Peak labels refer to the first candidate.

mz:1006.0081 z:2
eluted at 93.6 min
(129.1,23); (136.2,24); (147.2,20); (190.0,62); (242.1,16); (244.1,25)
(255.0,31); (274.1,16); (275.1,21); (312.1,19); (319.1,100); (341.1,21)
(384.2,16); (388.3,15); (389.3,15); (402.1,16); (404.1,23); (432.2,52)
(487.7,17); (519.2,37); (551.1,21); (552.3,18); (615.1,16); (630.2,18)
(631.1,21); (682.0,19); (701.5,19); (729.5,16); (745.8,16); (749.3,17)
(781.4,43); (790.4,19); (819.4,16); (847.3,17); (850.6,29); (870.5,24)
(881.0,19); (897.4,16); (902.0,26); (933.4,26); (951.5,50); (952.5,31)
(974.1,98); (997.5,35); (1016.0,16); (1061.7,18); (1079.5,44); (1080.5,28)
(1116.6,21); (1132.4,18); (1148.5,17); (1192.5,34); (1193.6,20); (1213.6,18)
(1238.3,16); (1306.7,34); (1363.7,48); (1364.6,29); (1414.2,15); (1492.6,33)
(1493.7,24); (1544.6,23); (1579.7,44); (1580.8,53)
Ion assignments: 147.2 is y1 +K, 275.1 is y2 +K, 388.3 is y3 +L, 551.1 is y4 +Y, 781.4 is y6 +TE, 951.5 is y8 +GL, 1079.5 is y9 +Q, 1192.5 is y10 +L, 1306.7 is y11 +N, 1363.7 is y12 +G, 1492.6 is y13 +E, 1579.7 is y14 +S, 790.4 is y14²⁺, 190.0 is b1 +(ac)-M(ox), 319.1 is b2 +E, 432.2 is b3 +L, 519.2 is b4 +S, 819.4 is b7 +EGN, 129.1 is y1-H2O, 630.2 is b5-H2O, 1213.6 is b11-NH3, 404.1 is a3, 136.2 is imm(Y), 952.5 is y8+i, 1080.5 is y9+i, 1193.6 is y10+i, 1364.6 is y12+i, 1493.7 is y13+i, 1580.8 is y14+i
Matches:
* (ac)-M(ox)ELSEGNLQGLTEYLKK, probability 99%
Intensity explained: 56%
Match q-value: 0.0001
Observed mass: 2010.002 Da

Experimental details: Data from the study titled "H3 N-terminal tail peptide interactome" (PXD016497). The analysed material came from Xenopus laevis. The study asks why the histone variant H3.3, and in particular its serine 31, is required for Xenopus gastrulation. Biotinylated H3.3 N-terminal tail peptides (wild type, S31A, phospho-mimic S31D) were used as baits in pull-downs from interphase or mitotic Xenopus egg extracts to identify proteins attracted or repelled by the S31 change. enzyme=trypsin. Acquired on Orbitrap Fusion with HCD. MS2 resolution: low (0.5 m/z tolerance).